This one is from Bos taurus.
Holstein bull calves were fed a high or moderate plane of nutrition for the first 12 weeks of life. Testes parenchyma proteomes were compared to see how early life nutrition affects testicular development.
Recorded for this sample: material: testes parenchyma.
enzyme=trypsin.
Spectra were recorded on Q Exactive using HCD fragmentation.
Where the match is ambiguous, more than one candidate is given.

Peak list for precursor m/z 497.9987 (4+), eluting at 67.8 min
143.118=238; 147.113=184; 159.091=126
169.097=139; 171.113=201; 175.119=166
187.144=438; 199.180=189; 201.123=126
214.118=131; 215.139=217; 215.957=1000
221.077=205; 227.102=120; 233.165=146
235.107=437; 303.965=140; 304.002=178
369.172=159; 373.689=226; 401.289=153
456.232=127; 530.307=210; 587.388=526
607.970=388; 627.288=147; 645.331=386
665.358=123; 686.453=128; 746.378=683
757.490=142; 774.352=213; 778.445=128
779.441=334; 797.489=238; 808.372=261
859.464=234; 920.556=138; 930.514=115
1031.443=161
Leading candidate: VNESTHYDLALTDVHFK
Confidence: strong, 90%
Precursor error: +0.9 ppm
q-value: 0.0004
Protein's organism: Bos taurus
Observed mass: 1987.966 Da
Interpreted peaks: 746.378 [y6], 645.331 [y5], 859.464 [y7], 373.689 [y6++], 530.307 [y4], 147.113 [y1], 214.118 [b2], 930.514 [y8]